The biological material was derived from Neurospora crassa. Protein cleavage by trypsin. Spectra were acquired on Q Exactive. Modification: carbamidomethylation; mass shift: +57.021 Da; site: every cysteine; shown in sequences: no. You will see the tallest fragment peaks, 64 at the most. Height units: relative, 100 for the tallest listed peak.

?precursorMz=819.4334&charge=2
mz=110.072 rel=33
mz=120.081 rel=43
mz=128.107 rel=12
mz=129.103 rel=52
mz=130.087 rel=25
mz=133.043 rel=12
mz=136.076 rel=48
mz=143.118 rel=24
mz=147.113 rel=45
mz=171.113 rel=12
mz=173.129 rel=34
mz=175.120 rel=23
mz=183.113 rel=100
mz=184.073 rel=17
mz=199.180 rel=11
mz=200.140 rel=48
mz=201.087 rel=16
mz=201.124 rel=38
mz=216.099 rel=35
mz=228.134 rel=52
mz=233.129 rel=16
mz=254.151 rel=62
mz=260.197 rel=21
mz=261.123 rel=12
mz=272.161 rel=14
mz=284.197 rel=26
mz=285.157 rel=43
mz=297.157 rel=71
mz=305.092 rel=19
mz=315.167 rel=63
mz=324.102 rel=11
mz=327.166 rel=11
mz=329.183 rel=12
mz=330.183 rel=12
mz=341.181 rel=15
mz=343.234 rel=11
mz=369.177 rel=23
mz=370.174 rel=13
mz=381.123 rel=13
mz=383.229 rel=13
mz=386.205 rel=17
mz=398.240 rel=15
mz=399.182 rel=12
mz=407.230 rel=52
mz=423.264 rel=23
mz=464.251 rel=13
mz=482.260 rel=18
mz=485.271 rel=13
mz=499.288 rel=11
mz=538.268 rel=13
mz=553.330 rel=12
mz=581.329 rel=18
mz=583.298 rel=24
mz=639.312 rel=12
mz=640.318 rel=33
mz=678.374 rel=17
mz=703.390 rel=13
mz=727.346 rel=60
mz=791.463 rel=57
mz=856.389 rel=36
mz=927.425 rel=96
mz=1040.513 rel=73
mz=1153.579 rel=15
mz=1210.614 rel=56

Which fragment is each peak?
147.113 y(1) +K
260.197 y(2) +L
423.264 y(3) +Y
583.298 y(4) +C
640.318 y(5) +G
727.346 y(6) +S
856.389 y(7) +E
927.425 y(8) +A
1040.513 y(9) +I
1210.614 y(11) +GL
201.124 b(2) +VT
315.167 b(3) +N
485.271 b(5) +LG
129.103 y(1)-H2O
130.087 y(1)-NH3
183.113 b(2)-H2O
297.157 b(3)-H2O
581.329 b(6)-NH3
173.129 a(2)
143.118 int LG-CO
171.113 int LG
200.140 int NL-CO
201.087 int AE
216.099 int TN
228.134 int NL
284.197 int LGL
285.157 int NLG
305.092 int SGC
324.102 int CY
329.183 int TNL
381.123 int GCY
386.205 int TNLG
398.240 int NLGL
133.043 imm(C(cam))
136.076 imm(Y)

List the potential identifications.
VTNLGLIAESGCYLK
Match confidence: confident
Competing matches: none found

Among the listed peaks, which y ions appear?
y1, y2, y3, y4, y5, y6, y7, y8, y9 and y11.

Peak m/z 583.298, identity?
The peak at m/z 583.298 is the ion y(4), which here means the last 4 residues (CYLK), charge 1+.

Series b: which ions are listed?
b2, b3 and b5.